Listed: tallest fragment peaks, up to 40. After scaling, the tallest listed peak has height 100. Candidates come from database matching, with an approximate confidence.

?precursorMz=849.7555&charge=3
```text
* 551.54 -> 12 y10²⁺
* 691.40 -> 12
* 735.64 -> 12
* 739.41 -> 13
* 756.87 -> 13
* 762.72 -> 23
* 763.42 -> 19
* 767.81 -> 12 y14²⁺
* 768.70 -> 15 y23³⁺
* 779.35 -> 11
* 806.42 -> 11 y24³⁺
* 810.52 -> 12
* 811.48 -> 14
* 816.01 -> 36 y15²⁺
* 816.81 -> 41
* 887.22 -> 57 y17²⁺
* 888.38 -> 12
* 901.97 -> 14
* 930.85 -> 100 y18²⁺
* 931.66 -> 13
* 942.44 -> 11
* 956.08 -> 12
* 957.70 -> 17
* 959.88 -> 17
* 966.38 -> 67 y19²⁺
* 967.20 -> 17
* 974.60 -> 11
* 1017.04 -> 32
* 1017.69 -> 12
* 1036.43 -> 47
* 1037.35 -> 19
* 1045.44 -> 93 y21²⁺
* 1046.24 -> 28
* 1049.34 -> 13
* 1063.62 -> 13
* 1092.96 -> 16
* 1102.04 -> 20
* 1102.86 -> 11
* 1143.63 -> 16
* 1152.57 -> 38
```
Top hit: MITLGTASAAPGEMDVGRLEVGESR (90%)
Calculated monoisotopic mass: 2546.2469 Da
Error: -0.9 ppm
Intensity explained: 42%
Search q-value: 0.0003
Measured neutral mass: 2546.245 Da
Stretches of unproven order: T3-L4, G5-T6, G12-D15, V16-R25

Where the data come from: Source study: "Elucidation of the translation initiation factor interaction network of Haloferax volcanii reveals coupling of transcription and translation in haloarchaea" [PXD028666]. This sample is of Haloferax volcanii origin. Conditions of this sample: material: cytoplasmic extract, nickel affinity eluate; extract: His6-tag co-affinity isolation, tryptic digest. Cleaved with trypsin. Recorded with CID fragmentation (instrument: LTQ Orbitrap Velos). MS2 resolution: low (0.5 m/z tolerance).